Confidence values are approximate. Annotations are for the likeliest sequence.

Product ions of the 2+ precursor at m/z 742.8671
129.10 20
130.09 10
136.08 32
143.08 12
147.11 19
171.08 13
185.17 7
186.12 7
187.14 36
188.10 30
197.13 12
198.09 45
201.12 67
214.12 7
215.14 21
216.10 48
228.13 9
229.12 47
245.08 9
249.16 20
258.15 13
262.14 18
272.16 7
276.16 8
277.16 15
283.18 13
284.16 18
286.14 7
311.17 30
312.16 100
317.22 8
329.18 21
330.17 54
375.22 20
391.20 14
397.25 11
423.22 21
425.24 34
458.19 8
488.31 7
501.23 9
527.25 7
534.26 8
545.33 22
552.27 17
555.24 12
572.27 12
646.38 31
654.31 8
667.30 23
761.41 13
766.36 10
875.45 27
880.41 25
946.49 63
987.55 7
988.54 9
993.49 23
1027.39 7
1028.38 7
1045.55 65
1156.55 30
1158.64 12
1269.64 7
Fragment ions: [(129.10, "y1-H2O"), (130.09, "y1-NH3"), (136.08, "imm(Y)"), (147.11, "y1"), (188.10, "a2"), (198.09, "b2-H2O"), (216.10, "b2"), (258.15, "y2-H2O"), (276.16, "y2"), (311.17, "b3-H2O"), (312.16, "b3-NH3"), (329.18, "b3"), (391.20, "internal YLN"), (423.22, "y3"), (458.19, "internal NVDE"), (534.26, "y4-H2O"), (552.27, "y4"), (667.30, "y5"), (766.36, "y6"), (880.41, "y7"), (993.49, "y8"), (1156.55, "y9"), (1269.64, "y10")]
Proposed peptide: NTIYLNVDEFEK (confidence 0.99)
PTMs: none
Calculated monoisotopic mass: 1483.7195 Da
Mass error: +0.1 ppm
Backbone bonds with an ion: 10 of 11
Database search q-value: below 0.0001
Protein match: Polysaccharide deacetylase (HMPREF0397_0423, D5RB38)
Position in protein: 31-42

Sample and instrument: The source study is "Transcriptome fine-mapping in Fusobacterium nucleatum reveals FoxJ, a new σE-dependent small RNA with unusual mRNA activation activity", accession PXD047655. Species of origin: Fusobacterium nucleatum subsp. nucleatum ATCC 23726. Conditions of this sample: strain: ATCC 23726; material: cells; genome: NZ_CP028109.1. The sample was digested using trypsin. Precursors were fragmented using HCD; instrument: Orbitrap Fusion.